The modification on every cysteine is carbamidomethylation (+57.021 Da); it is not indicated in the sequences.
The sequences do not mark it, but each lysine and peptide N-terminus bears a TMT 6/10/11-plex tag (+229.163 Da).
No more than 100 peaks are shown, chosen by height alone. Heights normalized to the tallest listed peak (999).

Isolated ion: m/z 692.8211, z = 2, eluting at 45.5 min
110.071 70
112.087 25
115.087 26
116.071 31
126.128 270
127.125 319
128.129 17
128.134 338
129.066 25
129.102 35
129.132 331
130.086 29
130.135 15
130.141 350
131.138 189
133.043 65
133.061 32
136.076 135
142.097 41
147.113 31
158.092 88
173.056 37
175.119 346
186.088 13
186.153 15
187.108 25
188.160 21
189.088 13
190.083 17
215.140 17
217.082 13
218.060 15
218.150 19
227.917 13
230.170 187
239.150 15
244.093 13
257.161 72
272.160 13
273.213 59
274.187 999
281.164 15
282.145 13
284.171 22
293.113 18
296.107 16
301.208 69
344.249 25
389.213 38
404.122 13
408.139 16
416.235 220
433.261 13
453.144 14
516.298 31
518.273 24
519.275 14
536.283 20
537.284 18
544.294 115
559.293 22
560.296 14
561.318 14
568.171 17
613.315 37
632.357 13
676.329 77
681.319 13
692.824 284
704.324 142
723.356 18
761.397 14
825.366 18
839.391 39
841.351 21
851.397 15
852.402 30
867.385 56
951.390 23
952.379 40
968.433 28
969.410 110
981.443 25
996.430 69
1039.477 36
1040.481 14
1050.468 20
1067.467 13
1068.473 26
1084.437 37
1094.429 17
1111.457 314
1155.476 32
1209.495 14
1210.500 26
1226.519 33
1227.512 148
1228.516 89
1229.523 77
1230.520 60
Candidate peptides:
#1 ADQCYEDVR	99%
Bonds covered: 8 of 8 | Protein: Coronin-1A (CORO1A, P31146) | Protein positions: 21-29
Identified fragments: 175.119 [y1], 274.187 [y2], 389.213 [y3], 681.319 [y5], 841.351 [y6], 969.410 [y7], 1084.437 [y8], 301.208 [b1], 416.235 [b2], 544.294 [b3], 704.324 [b4], 867.385 [b5], 996.430 [b6], 1111.457 [b7], 158.092 [y1-NH3], 257.161 [y2-NH3], 951.390 [y7-H2O], 952.379 [y7-NH3], 1094.429 [b7-NH3], 273.213 [a1], 516.298 [a3], 676.329 [a4], 839.391 [a5], 968.433 [a6], 692.824 [parent(2+)], 244.093 [internal DQ], 293.113 [internal YE], 404.122 [internal DQC], 408.139 [internal YED], 453.144 [internal CYE], 568.171 [internal CYED], 112.087 [immonium R-NH3], 133.043 [immonium C(cam)], 136.076 [immonium Y], 230.170 [tag ion], 126.128 [tag reporter], 127.125 [tag reporter], 128.129 [tag reporter], 128.134 [tag reporter], 129.132 [tag reporter], 130.135 [tag reporter], 130.141 [tag reporter], 131.138 [tag reporter]

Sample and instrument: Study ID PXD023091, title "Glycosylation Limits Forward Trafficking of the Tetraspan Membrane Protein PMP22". Organism(s): Homo sapiens. The sample: strain: HEK293; material: cell lysate; treatment: anti-myc co-immunoprecipitation (PMP22 bait); extract: anti-myc immunoprecipitate; method: TMT 6-plex, MudPIT LC-MS/MS. Digestion protease: trypsin. Fragmentation = HCD.